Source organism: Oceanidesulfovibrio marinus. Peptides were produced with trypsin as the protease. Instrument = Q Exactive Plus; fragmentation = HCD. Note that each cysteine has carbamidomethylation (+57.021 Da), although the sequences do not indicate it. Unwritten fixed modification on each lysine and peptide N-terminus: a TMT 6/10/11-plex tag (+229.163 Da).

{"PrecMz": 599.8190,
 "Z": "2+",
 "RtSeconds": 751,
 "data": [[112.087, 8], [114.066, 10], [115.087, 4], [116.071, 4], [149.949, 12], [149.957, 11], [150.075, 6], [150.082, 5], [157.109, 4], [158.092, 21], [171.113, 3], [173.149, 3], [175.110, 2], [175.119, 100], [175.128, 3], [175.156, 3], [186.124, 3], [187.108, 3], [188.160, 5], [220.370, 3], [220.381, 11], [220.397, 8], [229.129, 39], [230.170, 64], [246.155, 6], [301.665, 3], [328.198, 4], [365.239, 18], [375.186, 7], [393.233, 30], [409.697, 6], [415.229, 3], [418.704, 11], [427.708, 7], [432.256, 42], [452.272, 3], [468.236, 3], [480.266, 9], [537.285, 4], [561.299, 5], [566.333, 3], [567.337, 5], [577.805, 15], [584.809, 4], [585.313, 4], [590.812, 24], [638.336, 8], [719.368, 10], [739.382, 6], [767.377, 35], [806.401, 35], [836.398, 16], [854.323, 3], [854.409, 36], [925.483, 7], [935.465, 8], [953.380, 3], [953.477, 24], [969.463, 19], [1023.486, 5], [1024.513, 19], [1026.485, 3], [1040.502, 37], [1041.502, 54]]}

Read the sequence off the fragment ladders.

With m/z 599.8190 and charge 2+, the precursor has a neutral mass of 1197.623 Da.

Beginning at water plus a proton (19.018), read the y ions from the C-terminus:
y1 175.119: +156.101 = R
y2 246.155: +71.036 = A
y4 432.256: +186.101 = a mass that would fit S + V
y5 561.299: +129.043 = E
y7 719.368: +158.069 = a mass that would fit A + S, or G + T
y8 806.401: +87.033 = S
Taking the last y ion from MH+ leaves 392.23 = Y with the terminal +229.16

b series, read from the N-terminus, starting from a proton (1.007):
b1 393.233: +392.226 = Y with the terminal +229.16
b2 480.266: +87.033 = S
b3 537.285: +57.019 = G
b4 638.336: +101.051 = T
b5 767.377: +129.041 = E
b6 854.409: +87.032 = S
b7 953.477: +99.068 = V
b8 1024.513: +71.036 = A
Going from the last b ion to the whole peptide (MH+ minus water): 156.11 = R

The matched peptide is YSGTESVAR, calculated mass 1197.619 Da.

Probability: 99%
Annotation: 175.119 [y1]; 246.155 [y2]; 432.256 [y4]; 561.299 [y5]; 719.368 [y7]; 806.401 [y8]; 393.233 [b1]; 480.266 [b2]; 537.285 [b3]; 638.336 [b4]; 767.377 [b5]; 854.409 [b6]; 953.477 [b7]; 1024.513 [b8]; 157.109 [y1-18]; 158.092 [y1-17]; 229.129 [y2-17]; 328.198 [y3-17]; 415.229 [y4-17]; 836.398 [b6-18]; 935.465 [b7-18]; 365.239 [a1]; 452.272 [a2]; 739.382 [a5]; 925.483 [a7]; 590.812 [precursor-18^2]; 171.113 [VA internal]; 187.108 [SV internal]; 112.087 [immonium R-17]; 230.170 [cleaved tag]